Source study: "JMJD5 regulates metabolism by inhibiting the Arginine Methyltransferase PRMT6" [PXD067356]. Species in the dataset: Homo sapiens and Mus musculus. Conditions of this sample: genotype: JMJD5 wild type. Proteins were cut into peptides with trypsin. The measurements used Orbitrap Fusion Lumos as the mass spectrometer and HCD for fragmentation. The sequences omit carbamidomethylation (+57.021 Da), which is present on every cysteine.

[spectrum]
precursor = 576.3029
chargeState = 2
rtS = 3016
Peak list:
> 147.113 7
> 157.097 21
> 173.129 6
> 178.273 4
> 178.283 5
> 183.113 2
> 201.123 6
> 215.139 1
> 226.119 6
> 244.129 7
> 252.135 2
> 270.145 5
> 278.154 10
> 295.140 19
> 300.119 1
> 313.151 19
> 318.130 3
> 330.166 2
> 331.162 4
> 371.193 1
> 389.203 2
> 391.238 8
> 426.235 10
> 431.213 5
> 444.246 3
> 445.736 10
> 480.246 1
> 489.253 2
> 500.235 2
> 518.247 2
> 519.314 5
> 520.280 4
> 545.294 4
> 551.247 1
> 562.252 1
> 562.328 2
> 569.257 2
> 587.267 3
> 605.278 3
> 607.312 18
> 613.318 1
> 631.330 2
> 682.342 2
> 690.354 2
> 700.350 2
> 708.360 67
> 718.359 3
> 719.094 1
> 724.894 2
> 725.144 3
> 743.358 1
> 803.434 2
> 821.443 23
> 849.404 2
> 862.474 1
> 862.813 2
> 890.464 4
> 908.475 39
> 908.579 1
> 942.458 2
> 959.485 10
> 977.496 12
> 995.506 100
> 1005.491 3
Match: (carb)-ISSLTSEIMK
How sure: likely, 80%
Next best: none
Observed mass: 1150.591 Da
Peaks accounted for:
- y1, 147.113
- b1, 157.097
- int SL-CO, 173.129
- int SL-H2O, 183.113
- int SL, 201.123
- int LT, 215.139
- b2-H2O, 226.119
- b2, 244.129
- y2, 278.154
- int TSE-H2O, 300.119
- b3-H2O, 313.151
- int TSE, 318.130
- int SEI, 330.166
- b3, 331.162
- int SSLT, 389.203
- y3, 391.238
- b4-H2O, 426.235
- int LTSE, 431.213
- b4, 444.246
- y8-H2O++, 445.736
- y9-H2O++, 489.253
- y4, 520.280
- b5, 545.294
- y5, 607.312
- y6-H2O, 690.354
- y6, 708.360
- b7-H2O, 743.358
- y7-H2O, 803.434
- y7, 821.443
- y8-H2O, 890.464
- y8, 908.475
- y9-H2O, 977.496
- y9, 995.506
- b9, 1005.491